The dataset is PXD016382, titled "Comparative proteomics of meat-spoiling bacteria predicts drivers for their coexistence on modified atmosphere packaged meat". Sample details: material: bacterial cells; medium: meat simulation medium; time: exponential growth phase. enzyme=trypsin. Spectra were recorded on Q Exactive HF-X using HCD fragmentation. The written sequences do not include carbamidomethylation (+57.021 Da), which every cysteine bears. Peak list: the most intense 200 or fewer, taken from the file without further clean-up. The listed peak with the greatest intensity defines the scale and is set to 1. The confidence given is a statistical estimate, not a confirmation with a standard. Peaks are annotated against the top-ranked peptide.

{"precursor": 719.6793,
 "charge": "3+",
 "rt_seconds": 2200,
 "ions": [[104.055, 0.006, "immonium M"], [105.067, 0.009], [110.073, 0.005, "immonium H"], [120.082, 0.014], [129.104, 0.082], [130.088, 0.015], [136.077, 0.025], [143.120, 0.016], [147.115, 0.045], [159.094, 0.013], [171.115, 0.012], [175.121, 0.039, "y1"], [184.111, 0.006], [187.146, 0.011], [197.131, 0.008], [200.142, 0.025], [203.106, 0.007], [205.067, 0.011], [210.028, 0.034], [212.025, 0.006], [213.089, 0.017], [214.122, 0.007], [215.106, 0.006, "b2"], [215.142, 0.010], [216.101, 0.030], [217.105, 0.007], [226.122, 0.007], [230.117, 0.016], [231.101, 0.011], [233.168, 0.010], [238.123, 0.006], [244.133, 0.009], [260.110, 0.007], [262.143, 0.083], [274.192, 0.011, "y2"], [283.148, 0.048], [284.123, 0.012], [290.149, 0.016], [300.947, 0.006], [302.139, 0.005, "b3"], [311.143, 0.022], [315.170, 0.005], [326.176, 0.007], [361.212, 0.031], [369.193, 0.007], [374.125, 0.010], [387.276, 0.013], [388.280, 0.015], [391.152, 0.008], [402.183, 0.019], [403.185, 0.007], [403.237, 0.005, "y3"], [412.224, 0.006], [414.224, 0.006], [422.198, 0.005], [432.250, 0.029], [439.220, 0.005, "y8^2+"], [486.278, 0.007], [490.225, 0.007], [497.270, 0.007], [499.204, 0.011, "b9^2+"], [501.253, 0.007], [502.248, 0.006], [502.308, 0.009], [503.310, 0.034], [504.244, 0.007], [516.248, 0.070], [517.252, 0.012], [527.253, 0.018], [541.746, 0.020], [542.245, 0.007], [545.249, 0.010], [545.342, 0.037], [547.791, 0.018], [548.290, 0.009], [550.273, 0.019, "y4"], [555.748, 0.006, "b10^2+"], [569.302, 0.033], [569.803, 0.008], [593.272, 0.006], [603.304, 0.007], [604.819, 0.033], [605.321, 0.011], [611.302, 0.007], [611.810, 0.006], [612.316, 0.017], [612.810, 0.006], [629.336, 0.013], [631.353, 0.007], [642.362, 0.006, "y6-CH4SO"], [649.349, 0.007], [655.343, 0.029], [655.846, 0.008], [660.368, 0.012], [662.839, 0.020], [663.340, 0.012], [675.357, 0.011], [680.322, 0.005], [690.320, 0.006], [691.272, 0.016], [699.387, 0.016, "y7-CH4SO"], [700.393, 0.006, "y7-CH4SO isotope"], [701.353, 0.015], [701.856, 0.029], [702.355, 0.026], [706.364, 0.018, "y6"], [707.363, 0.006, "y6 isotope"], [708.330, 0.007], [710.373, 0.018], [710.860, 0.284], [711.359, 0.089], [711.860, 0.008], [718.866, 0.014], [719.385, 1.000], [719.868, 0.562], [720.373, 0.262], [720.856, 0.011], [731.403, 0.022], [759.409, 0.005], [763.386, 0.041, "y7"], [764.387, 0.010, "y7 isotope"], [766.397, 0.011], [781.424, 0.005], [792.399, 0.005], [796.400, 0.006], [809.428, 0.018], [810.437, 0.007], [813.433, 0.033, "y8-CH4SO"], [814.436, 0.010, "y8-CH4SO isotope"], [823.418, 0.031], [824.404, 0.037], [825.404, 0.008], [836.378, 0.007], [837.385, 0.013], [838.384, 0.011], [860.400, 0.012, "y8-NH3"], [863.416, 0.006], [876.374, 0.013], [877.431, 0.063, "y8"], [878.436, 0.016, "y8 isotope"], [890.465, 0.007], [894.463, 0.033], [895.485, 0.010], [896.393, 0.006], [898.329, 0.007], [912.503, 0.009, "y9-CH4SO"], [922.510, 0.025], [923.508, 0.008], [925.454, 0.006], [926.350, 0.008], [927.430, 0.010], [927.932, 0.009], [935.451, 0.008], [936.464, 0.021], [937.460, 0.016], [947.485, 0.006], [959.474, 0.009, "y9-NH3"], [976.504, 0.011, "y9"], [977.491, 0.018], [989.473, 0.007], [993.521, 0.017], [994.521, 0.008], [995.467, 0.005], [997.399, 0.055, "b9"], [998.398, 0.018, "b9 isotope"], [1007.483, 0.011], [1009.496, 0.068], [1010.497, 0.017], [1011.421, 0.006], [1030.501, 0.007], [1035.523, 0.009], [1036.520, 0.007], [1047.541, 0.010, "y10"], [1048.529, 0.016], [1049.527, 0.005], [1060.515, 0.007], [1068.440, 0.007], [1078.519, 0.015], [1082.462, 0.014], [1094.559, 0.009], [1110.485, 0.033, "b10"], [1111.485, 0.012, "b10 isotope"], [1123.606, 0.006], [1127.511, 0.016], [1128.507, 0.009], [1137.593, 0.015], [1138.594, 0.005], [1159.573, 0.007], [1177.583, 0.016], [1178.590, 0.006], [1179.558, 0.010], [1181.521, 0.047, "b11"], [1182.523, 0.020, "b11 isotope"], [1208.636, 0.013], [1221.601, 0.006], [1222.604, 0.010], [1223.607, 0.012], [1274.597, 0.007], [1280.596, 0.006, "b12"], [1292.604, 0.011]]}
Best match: VDSENHEDAIAVNGGVM(+15.99)EVR - almost certain
Modifications: oxidation on M17
Mass error: +16.5 ppm
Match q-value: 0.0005
Source protein: ATP synthase epsilon chain (atpC, A0AAW8R7V2)
Location: 55-74
Organism: Carnobacterium divergens
Measured neutral mass: 2156.016 Da
Stretches of unproven order: V1-D2, E4-A9, G15-V16
Another precursor seems to contribute: ETAKDYADIAVDK (2+), giving 147.115 = y1, 231.101 = b2, 262.143 = y2, 361.212 = y3, 432.250 = y4, 660.368 = y6, 708.330 = b6, 731.403 = y7, 894.463 = y8, 1007.483 = b9, 1009.496 = y9, 1078.519 = b10, 1137.593 = y10, 1177.583 = b11, 1208.636 = y11